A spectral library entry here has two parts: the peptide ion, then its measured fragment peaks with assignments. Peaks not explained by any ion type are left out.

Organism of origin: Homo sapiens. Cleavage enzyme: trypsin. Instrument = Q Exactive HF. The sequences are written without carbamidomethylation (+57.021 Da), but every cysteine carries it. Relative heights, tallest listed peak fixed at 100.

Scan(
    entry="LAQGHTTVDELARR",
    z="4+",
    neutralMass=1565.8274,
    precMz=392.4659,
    peakList={110.0720: (64, "imm(H)"), 112.0874: (14, "imm(R-NH3)"), 157.1345: (47, "a2"), 158.0933: (8, "y1-NH3"), 167.0940: (20, "int(GH-CO)"), 175.1203: (70, "y1"), 185.1297: (19, "b2"), 195.0890: (35, "int(GH)"), 200.1040: (17, "int(AQ)"), 203.1044: (5, "int(TT)"), 239.1165: (8, "int(HT)"), 258.1762: (27, "y4++"), 278.1263: (14, "int(GHT-H2O)"), 296.1383: (9, "int(GHT)"), 313.6924: (6, "y5-H2O++"), 322.6975: (76, "y5++"), 380.2124: (6, "y6++"), 385.2324: (15, "y3-NH3"), 399.8854: (22, "y10+++"), 402.2599: (7, "y3"), 418.8926: (13, "y11+++"), 429.7469: (14, "y7++"), 480.2696: (49, "y8++"), 485.2586: (13, "y13+++"), 498.3195: (6, "y4-NH3"), 521.7913: (8, "y9-H2O++"), 530.7941: (100, "y9++"), 590.3201: (9, "y10-H2O++"), 590.8162: (9, "y10-NH3++"), 599.3243: (25, "y10++"), 618.8279: (13, "y11-H2O++"), 627.3605: (9, "y5-NH3"), 627.8350: (71, "y11++"), 644.3884: (10, "y5"), 683.3568: (6, "y12-NH3++"), 683.8550: (7, "y12-NH3++ isotope"), 742.3883: (16, "y6-NH3"), 759.4182: (5, "y6"), 841.4623: (6, "y7-NH3"), 942.5009: (4, "y8-NH3"), 1043.5646: (6, "y9-NH3")}
)
Estimated confidence: 99%

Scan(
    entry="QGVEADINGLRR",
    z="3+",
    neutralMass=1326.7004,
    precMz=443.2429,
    peakList={112.0875: (9, "imm(R-NH3)"), 129.1030: (38, "int(GV-CO)"), 157.0969: (5, "int(GV)"), 158.0934: (8, "a2"), 168.0777: (28, "b2-H2O"), 169.0618: (15, "b2-NH3"), 175.1199: (42, "y1"), 186.0885: (7, "b2"), 187.0722: (3, "int(AD)"), 201.1244: (22, "int(VE-CO)"), 229.1201: (10, "int(VE)"), 251.1681: (5, "y4++"), 267.1459: (5, "b3-H2O"), 268.1302: (9, "b3-NH3"), 285.1577: (4, "b3"), 286.1428: (2, "int(GVE)"), 298.1051: (4, "int(EAD-H2O)"), 299.6761: (3, "y5-NH3++"), 308.1896: (13, "y5++"), 314.1930: (3, "y2-NH3"), 316.1179: (4, "int(EAD)"), 356.2205: (5, "y6-NH3++"), 364.7320: (100, "y6++"), 396.1895: (7, "b4-H2O"), 397.1740: (3, "b4-NH3"), 413.7345: (3, "y7-NH3++"), 422.2459: (29, "y7++"), 437.2395: (56, "prec-H2O+++"), 457.7646: (71, "y8++"), 467.2255: (5, "b5-H2O"), 484.3027: (12, "y4-NH3"), 501.3334: (4, "y4"), 513.2806: (51, "y9-H2O++"), 522.2863: (70, "y9++"), 563.3087: (3, "y10-NH3++"), 571.8215: (21, "y10++"), 577.3094: (4, "b11++"), 582.2527: (24, "b6-H2O"), 598.3453: (24, "y5-NH3"), 600.3322: (23, "y11++"), 615.3752: (6, "y5"), 711.4325: (4, "y6-NH3"), 897.4940: (4, "y8-NH3")}
)
Estimated confidence: 99%